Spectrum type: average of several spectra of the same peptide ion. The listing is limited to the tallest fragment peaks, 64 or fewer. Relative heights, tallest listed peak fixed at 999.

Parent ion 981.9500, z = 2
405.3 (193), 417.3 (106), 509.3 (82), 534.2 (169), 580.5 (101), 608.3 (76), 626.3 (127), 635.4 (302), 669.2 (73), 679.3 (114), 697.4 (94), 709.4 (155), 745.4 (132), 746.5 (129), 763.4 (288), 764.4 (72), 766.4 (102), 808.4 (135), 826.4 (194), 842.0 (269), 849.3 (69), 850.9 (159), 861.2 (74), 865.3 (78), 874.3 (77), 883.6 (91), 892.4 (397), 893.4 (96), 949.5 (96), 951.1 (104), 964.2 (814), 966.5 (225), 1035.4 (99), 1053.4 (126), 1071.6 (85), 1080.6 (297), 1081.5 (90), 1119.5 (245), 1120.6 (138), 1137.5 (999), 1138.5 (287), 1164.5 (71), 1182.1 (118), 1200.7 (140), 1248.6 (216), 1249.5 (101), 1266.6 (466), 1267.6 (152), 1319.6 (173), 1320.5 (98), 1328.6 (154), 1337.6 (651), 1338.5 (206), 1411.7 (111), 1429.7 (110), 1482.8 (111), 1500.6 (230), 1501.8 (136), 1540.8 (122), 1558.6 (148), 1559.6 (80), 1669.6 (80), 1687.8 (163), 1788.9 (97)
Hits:
- YVSLYAEGTSEQTEETR [0.99]
Mods: none
Molecular formula: C83H127N21O34
Theoretical neutral mass: 1961.8854 Da
Backbone bonds with an ion: 13 of 16
From protein: rRNA-processing protein efg1 (efg1, Q09867)
Residues: 121-137
Protein's organism: Schizosaccharomyces pombe
Order not fixed by the main ion series: Y1-V2, S3-L4, T9-S10
Peak labels: y3 = 405.3; y4 = 534.2; b5-H2O = 608.3; b5 = 626.3; y5 = 635.4; b6-H2O = 679.3; b6 = 697.4; y6-H2O = 745.4; y6 = 763.4; y6 isotope = 764.4; b7-H2O = 808.4; b7 = 826.4; y15++ = 850.9; b8-H2O = 865.3; y7-H2O = 874.3; b8 = 883.6; y7 = 892.4; y7 isotope = 893.4; b9-H2O = 966.5; b10-H2O = 1053.4; b10 = 1071.6; y9 = 1080.6; y9 isotope = 1081.5; y10-H2O = 1119.5; y10-H2O isotope = 1120.6; y10 = 1137.5; y10 isotope = 1138.5; b11 = 1200.7; y11-H2O = 1248.6; y11-H2O isotope = 1249.5; y11 = 1266.6; y11 isotope = 1267.6; y12-H2O = 1319.6; y12-H2O isotope = 1320.5; b12 = 1328.6; y12 = 1337.6; y12 isotope = 1338.5; b13-H2O = 1411.7; b13 = 1429.7; y13 = 1500.6; b14-H2O = 1540.8; b14 = 1558.6; b14 isotope = 1559.6; b15-H2O = 1669.6; b15 = 1687.8; b16 = 1788.9

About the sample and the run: The sample originates from Schizosaccharomyces pombe. Ions fragmented via CID. Fragments were measured at unit resolution, so match them within 0.5 m/z.